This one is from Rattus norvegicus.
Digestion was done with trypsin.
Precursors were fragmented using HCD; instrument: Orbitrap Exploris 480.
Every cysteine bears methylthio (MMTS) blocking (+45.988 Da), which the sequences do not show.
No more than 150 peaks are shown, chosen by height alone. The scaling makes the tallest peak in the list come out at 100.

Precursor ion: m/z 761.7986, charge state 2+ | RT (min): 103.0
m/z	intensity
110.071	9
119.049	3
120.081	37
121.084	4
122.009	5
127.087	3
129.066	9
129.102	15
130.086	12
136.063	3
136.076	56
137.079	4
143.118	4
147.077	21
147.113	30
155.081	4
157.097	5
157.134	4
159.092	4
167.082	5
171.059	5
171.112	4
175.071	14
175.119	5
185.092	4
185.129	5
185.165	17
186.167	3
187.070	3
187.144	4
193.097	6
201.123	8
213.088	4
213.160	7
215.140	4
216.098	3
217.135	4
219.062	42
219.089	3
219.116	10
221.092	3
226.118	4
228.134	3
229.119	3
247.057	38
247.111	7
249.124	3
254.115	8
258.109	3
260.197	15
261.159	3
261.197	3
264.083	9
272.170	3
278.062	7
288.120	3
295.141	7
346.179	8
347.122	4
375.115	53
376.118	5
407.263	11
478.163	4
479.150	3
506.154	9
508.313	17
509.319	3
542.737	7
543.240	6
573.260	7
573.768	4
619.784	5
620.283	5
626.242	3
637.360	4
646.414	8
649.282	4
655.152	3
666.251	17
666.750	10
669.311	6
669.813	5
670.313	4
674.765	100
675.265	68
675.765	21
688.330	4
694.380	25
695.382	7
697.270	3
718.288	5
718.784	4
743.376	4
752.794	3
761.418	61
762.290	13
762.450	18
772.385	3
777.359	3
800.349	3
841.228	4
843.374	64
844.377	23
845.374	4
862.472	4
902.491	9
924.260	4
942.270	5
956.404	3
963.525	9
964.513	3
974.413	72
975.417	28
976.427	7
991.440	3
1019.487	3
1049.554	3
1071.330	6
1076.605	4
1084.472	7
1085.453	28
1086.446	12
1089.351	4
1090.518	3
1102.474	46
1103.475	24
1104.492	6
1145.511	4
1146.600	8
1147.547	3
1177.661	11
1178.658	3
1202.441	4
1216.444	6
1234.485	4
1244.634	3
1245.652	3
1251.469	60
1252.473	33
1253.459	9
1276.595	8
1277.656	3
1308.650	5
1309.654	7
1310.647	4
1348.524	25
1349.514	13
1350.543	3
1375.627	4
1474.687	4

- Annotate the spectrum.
  - 147.113: y1
- 260.197: y2
- 407.263: y3
- 508.313: y4
- 637.360: y5
- 694.380: y6
- 843.374: y7
- 974.413: y8
- 1102.474: y9
- 1251.469: y10
- 626.242: y10++
- 1348.524: y11
- 674.765: y11++
- 718.288: y12++
- 175.071: b2
- 129.102: y1-H2O
- 130.086: y1-NH3
- 956.404: y8-H2O
- 1084.472: y9-H2O
- 1085.453: y9-NH3
- 542.737: y9-H2O++
- 666.251: y11-NH3++
- 254.115: b3-H2O
- 147.077: a2
- 752.794: parent-H2O++
- 157.097: internal SP-CO
- 167.082: internal SP-H2O
- 185.092: internal SP
- 187.070: internal GE
- 219.062: internal PC-CO
- 247.057: internal PC
- 249.124: internal TF
- 261.159: internal FL
- 278.062: internal CQ
- 288.120: internal GET
- 375.115: internal PCQ
- 506.154: internal PCQM
- 655.152: internal PCQMC
- 120.081: imm. F
- 121.084: imm. F 13C
- 376.118: internal PCQ 13C
- 509.319: y4 13C
- 543.240: y9-H2O++ 13C
- 666.750: y11-NH3++ 13C
- 675.265: y11++ 13C
- 675.765: y11++ 13C2
- 695.382: y6 13C
- 718.784: y12++ 13C
- 844.377: y7 13C
- 845.374: y7 13C2
- 975.417: y8 13C
- 976.427: y8 13C2
- 1103.475: y9 13C
- 1252.473: y10 13C

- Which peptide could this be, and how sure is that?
  1) SSPCQMCGETFLK - 99%

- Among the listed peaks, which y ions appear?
  y1, y2, y3, y4, y5, y6, y7, y8, y9, y10, y11 and y12.

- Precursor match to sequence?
  Error in ppm: +2.1 (calculated m/z 761.7970).